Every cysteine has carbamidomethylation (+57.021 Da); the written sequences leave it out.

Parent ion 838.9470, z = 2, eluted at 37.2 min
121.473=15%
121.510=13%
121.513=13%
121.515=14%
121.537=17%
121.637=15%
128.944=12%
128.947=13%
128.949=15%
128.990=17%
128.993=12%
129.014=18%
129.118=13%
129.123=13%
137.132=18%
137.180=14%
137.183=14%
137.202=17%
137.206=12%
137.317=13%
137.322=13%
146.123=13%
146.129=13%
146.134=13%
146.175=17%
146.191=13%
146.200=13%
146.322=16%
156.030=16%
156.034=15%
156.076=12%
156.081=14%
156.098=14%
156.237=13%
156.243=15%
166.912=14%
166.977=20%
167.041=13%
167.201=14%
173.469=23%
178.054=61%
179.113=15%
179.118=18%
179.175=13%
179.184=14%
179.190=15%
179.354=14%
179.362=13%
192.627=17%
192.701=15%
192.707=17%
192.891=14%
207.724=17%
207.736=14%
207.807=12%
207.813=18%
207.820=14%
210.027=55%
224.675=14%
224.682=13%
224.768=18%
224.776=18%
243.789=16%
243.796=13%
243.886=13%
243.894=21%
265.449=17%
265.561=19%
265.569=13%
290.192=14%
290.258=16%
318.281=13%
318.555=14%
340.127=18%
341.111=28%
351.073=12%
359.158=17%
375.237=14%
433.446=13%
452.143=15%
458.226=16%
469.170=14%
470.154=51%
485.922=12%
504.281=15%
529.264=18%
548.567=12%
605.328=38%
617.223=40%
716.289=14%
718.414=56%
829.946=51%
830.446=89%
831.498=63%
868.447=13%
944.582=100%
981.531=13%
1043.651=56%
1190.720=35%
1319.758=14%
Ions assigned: 375.237: y3 +ISR; 504.281: y4 +E; 605.328: y5 +T; 718.414: y6 +L; 831.498: y7 +L; 944.582: y8 +L; 1043.651: y9 +V; 1190.720: y10 +F; 1319.758: y11 +E; 340.127: b4-H2O; 341.111: b4-NH3; 469.170: b5-H2O; 470.154: b5-NH3; 617.223: b6-NH3; 716.289: b7-NH3; 829.946: parent-H2O++; 830.446: parent-H2O++ 13C
Putative IDs:
#1 QGGDEFVLLLTEISR [0.99]
Modified residues: none
Mass error: +0.8 ppm
Explained intensity: 35%
Cleavages seen: 9 of 14
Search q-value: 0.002

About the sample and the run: Source organism: Candidatus Kuenenia stuttgartensis. Sample conditions: run type: fraction series; strain: CSTR1; material: cell extract; extract: size exclusion fraction F3 (0.5 mL); fraction: F3. The sample was digested using trypsin. Acquired on Orbitrap Fusion with HCD.